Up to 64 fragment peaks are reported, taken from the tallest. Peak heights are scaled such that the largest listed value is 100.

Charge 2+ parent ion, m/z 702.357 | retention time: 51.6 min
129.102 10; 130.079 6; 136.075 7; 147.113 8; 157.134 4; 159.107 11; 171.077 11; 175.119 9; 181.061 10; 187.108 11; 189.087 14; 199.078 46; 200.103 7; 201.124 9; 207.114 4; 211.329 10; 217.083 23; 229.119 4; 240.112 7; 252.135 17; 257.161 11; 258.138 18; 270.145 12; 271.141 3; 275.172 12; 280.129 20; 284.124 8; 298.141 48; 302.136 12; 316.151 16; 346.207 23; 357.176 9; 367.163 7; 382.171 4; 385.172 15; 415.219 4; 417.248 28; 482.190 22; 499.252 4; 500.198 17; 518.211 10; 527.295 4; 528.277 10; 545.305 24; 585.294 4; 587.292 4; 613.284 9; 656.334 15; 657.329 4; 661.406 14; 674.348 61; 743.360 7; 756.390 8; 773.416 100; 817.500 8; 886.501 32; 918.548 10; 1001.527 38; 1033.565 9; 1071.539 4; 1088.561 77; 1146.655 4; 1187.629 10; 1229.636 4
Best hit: ESVSDIVEQAAQK (secure)
PTMs: none
Molecular formula: C58H98N16O24
Calculated mass: 1402.6940 Da
Explained intensity: 70%
Cleavages seen: 11 of 12
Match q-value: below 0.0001
Protein match: Kinesin (BruAb1_1029, Q57DA5)
Position in protein: 1268-1280
Organism: Brucella abortus
Measured neutral mass: 1402.699 Da
Fragment ions:
129.102 10 = y(1)-H2O+; 130.079 6 = unknown; 136.075 7 = unknown; 147.113 8 = y(1)+; 157.134 4 = unknown; 159.107 11 = unknown; 171.077 11 = unknown; 175.119 9 = unknown; 181.061 10 = unknown; 187.108 11 = internal-SV; 189.087 14 = a(2)+; 199.078 46 = unknown; 200.103 7 = internal-QA; 201.124 9 = internal-DI-CO; 207.114 4 = unknown; 211.329 10 = unknown; 217.083 23 = b(2)+; 229.119 4 = internal-DI; 240.112 7 = unknown; 252.135 17 = unknown; 257.161 11 = y(2)-H2O+; 258.138 18 = unknown; 270.145 12 = unknown; 271.141 3 = internal-QAA; 275.172 12 = y(2)+; 280.129 20 = unknown; 284.124 8 = internal-VSD-H2O; 298.141 48 = b(3)-H2O+; 302.136 12 = internal-VSD; 316.151 16 = b(3)+; 346.207 23 = y(3)+; 357.176 9 = internal-VEQ; 367.163 7 = unknown; 382.171 4 = unknown; 385.172 15 = b(4)-H2O+; 415.219 4 = internal-VSDI; 417.248 28 = y(4)+; 482.190 22 = unknown; 499.252 4 = unknown; 500.198 17 = b(5)-H2O+; 518.211 10 = b(5)+; 527.295 4 = unknown; 528.277 10 = y(5)-NH3+; 545.305 24 = y(5)+; 585.294 4 = unknown; 587.292 4 = unknown; 613.284 9 = b(6)-H2O+; 656.334 15 = y(6)-H2O+; 657.329 4 = unknown; 661.406 14 = unknown; 674.348 61 = y(6)+; 743.360 7 = unknown; 756.390 8 = y(7)-NH3+; 773.416 100 = y(7)+; 817.500 8 = unknown; 886.501 32 = y(8)+; 918.548 10 = unknown; 1001.527 38 = y(9)+; 1033.565 9 = unknown; 1071.539 4 = y(10)-NH3+; 1088.561 77 = y(10)+; 1146.655 4 = unknown; 1187.629 10 = y(11)+; 1229.636 4 = unknown

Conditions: The specimen is from Brucella abortus. Sample conditions: strain: 104-M; material: cells. The protein sample was treated with trypsin for digestion. The instrument in this experiment was Q Exactive.